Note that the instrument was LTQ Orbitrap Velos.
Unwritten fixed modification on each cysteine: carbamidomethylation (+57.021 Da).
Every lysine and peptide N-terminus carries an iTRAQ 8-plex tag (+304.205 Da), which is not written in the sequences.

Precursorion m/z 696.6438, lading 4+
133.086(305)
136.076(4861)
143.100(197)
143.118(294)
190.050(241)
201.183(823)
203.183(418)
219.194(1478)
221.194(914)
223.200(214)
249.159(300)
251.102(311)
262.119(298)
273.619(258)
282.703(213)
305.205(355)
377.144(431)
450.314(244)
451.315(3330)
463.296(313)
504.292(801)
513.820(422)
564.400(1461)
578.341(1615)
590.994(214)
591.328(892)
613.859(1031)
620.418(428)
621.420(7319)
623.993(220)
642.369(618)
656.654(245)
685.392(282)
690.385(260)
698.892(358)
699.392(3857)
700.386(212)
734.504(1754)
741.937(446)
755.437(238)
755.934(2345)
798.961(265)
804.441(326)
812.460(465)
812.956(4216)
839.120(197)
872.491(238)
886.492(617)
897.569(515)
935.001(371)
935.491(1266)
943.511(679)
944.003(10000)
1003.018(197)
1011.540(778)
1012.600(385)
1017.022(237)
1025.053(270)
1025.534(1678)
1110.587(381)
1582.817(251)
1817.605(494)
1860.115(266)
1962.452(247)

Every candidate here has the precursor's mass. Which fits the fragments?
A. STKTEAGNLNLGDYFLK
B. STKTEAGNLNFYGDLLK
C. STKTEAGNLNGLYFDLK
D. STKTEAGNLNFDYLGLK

Selected: D, STKTEAGNLNFDYLGLK. b and y ions that find a matching peak: 12 for A, 14 for B, 12 for C and 19 for D.

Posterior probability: 99%
Fragment annotation:
451.315 → y1
564.400 → y2
282.703 → y2++
621.420 → y3
734.504 → y4
897.569 → y5
1012.600 → y6
463.296 → b3++
513.820 → b4++
578.341 → b5++
613.859 → b6++
642.369 → b7++
699.392 → b8++
755.934 → b9++
812.956 → b10++
886.492 → b11++
944.003 → b12++
1025.534 → b13++
1110.587 → b15++
690.385 → b8-H2O++
804.441 → b10-NH3++
935.001 → b12-H2O++
935.491 → b12-NH3++
1017.022 → b13-NH3++
262.119 → NF internal
377.144 → NFD internal
136.076 → imm. Y